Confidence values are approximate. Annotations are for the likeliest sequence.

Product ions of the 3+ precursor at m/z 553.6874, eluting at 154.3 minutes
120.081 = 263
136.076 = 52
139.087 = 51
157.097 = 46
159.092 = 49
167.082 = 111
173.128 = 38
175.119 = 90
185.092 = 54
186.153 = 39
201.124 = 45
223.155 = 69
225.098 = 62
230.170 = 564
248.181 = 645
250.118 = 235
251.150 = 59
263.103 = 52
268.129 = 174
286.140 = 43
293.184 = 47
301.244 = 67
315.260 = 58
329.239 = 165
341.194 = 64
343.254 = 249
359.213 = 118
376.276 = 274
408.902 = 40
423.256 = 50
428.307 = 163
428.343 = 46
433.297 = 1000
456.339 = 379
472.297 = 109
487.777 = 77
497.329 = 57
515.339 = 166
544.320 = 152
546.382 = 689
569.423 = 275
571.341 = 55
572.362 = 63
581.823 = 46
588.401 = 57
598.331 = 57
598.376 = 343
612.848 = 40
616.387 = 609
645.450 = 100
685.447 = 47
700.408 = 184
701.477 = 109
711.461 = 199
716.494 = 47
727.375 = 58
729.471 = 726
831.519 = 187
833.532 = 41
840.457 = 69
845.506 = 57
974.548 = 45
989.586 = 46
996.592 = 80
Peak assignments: {"y1 +K(tmt)": 376.28, "y2 +G": 433.30, "y3 +L": 546.38, "y4 +V": 645.45, "y6 +ST": 833.53, "b1 +(tmt)-V": 329.24, "b2 +V": 428.31, "b3 +S": 515.34, "b4 +T": 616.39, "b5 +L": 729.47, "b3-H2O": 497.33, "b4-H2O": 598.38, "b5-H2O": 711.46, "b8-H2O": 996.59, "a1": 301.24, "a5": 701.48, "internal PS-CO": 157.10, "internal PS-H2O": 167.08, "internal TV-CO": 173.13, "internal PS": 185.09, "internal TV": 201.12, "internal PST-H2O": 268.13, "internal PST": 286.14, "tag ion": 230.17}
Candidate sequences: {"(tmt)-VVSTLPSTVLGK(tmt)": "99%"}
Precursor mass error: +1.2 ppm
Intensity explained: 57%
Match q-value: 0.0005
Precursor neutral mass: 1658.040 Da

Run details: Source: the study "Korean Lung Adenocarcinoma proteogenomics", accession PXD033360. Biological source: Homo sapiens. Recorded for this sample: material: lung tissue; clinical group: never-smoker lung adenocarcinoma without EGFR or ALK alteration; extract: tryptic peptides, high-pH reversed-phase fraction, global proteome; fraction: 2. Proteins were digested with trypsin. Instrument: Q Exactive; fragmentation: HCD.